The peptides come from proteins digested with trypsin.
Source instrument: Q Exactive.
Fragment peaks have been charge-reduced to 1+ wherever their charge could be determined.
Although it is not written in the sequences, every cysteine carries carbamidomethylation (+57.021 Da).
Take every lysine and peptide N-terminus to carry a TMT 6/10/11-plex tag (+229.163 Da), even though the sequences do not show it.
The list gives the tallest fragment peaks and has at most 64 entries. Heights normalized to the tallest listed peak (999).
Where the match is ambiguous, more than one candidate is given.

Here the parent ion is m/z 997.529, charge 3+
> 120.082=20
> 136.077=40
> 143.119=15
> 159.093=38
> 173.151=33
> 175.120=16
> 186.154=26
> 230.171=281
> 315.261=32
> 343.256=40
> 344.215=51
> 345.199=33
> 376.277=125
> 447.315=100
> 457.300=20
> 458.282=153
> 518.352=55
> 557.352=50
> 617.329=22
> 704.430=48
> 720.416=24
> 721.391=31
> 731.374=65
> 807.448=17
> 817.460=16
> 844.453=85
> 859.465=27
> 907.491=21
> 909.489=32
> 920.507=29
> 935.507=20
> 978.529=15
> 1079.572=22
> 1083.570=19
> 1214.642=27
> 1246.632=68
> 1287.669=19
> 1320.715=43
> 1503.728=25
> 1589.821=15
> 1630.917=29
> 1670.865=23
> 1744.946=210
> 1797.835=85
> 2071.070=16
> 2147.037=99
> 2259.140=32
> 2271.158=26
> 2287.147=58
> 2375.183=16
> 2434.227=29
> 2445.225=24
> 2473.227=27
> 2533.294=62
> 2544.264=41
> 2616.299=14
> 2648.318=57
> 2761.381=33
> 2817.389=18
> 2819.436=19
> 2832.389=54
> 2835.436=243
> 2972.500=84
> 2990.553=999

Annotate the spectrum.
376.28 = y1, 447.32 = y2, 518.35 = y3, 704.43 = y4, 920.51 = y6, 1083.57 = y7, 1246.63 = y8, 1670.87 = y12, 2271.16 = y17, 2434.23 = y18, 2533.29 = y19, 2648.32 = y20, 343.26 = b1, 458.28 = b2, 557.35 = b3, 720.42 = b4, 807.45 = b5, 935.51 = b6, 1320.72 = b9, 1744.95 = b13, 2071.07 = b15, 2287.15 = b17, 2473.23 = b18, 2544.26 = b19, 315.26 = a1, 2445.23 = a18, 136.08 = immonium Y, 159.09 = immonium W, 230.17 = cleaved tag

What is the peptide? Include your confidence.
LDVYSQQTRPLVDYYSEWAAK (prob. 99%)